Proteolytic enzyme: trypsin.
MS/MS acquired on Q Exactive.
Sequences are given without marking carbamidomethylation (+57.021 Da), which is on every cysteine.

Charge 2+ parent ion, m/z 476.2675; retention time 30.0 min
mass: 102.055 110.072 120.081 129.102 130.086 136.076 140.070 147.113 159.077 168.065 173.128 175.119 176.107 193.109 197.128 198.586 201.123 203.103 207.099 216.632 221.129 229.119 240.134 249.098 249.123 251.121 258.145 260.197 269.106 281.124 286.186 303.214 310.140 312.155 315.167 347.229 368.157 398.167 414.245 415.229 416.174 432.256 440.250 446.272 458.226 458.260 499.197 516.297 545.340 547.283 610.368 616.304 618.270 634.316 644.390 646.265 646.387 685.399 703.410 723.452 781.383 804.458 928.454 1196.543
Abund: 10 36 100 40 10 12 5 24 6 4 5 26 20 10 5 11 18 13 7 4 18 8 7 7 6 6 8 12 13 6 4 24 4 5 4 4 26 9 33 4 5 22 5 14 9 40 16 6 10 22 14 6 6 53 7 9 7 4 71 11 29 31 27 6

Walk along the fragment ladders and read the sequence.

The precursor at m/z 476.2675 with charge 2+ has a neutral mass of 950.520 Da.

y series (read from the C-terminus; start 19.018, water plus a proton):
y1 175.119: +156.101 = R
y? 446.272: +271.153 = residues not identified by this step
y? 545.340: +99.068 = V
y? 646.387: +101.047 = T
y? 703.410: +57.023 = G
y? 804.458: +101.048 = T
The gap from the last y ion to the whole peptide (MH+) is 147.07, which corresponds to F

What the steps support is FTGTV[gap 271.153]R; they leave the rest open.

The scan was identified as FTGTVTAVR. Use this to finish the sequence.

271.153 = TAV (calculated 271.153)
Peptide mass: 950.519 Da (calculated).

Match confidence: 0.99
Fragment assignments:
mz,ion
120.081,immonium F
703.410,y7
804.458,y8
175.119,y1
221.129,a2
446.272,y4
545.340,y5
258.145,int(GTV)
646.387,y6
240.134,int(GTV-H2O)
249.123,b2
685.399,y7-H2O
Apparently also in the isolation window: TEHMFFSDEKR (3+), giving y2 303.214, b3 368.157, y3 432.256, b4 499.197, y4 547.283, y5 634.316, b5 646.265, y6 781.383, y7 928.454